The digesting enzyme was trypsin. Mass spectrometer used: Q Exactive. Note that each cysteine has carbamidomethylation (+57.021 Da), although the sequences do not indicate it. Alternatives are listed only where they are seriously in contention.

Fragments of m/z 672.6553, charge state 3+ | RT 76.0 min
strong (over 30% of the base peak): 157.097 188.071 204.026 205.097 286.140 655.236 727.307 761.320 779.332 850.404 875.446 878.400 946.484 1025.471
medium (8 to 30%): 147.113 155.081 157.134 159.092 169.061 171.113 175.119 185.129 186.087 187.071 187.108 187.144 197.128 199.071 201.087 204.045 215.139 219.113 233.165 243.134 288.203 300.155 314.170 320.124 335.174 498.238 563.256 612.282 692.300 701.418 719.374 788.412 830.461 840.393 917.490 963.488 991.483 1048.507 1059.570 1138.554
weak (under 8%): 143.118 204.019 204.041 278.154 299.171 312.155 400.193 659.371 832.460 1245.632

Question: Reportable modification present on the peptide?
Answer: Modifications to report: none.

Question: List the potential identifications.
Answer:
1) RNEYESVLGQIDNYGMK, 0.99

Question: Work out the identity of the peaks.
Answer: 147.113 (y1) | 278.154 (y2) | 299.171 (internal LGQ) | 335.174 (y3) | 400.193 (b3) | 498.238 (y4) | 563.256 (b4) | 612.282 (y5) | 692.300 (b5) | 727.307 (y6) | 761.320 (b6-H2O) | 779.332 (b6) | 840.393 (y7) | 850.404 (a7) | 878.400 (b7) | 963.488 (a8) | 991.483 (b8) | 1025.471 (y9) | 1048.507 (b9) | 1138.554 (y10)
Probably co-isolated: VGEIASELEELR, 2+, precursor 672.85. Ions: 157.097 (b2) | 175.119 (y1) | 286.140 (b3) | 288.203 (y2) | 659.371 (y5) | 788.412 (y6) | 875.446 (y7) | 946.484 (y8) | 1059.570 (y9) | 1245.632 (y11)